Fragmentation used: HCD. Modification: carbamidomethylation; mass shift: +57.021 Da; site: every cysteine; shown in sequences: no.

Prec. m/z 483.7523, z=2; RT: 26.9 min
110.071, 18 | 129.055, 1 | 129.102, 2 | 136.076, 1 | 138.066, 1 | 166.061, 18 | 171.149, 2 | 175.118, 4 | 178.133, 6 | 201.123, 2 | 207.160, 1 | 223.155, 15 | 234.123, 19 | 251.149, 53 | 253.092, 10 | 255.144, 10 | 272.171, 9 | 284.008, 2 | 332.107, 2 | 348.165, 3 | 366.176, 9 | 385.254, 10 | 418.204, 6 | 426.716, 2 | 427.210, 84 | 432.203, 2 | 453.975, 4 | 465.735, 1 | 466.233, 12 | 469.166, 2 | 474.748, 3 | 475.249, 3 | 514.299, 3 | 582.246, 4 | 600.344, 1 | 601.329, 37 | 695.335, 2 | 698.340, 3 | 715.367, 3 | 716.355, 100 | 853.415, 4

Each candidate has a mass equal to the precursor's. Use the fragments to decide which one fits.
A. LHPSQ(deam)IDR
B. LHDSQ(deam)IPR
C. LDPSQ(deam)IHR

B, that is, LHDSQ(deam)IPR.

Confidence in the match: 0.99
Peak annotations:
y1 +R: 175.118
y2 +P: 272.171
y3 +I: 385.254
y4 +Q(deam): 514.299
y5 +S: 601.329
y6 +D: 716.355
y7 +H: 853.415
y7++: 427.210
b2 +LH: 251.149
b3 +D: 366.176
b5 +SQ(deam): 582.246
b6 +I: 695.335
y2-NH3: 255.144
y6-H2O: 698.340
y7-H2O++: 418.204
a2: 223.155
parent-H2O++: 474.748
internal HD: 253.092
internal DSQ(deam): 332.107
internal HDSQ(deam): 469.166
imm(H): 110.071
parent-H2O++ 13C: 475.249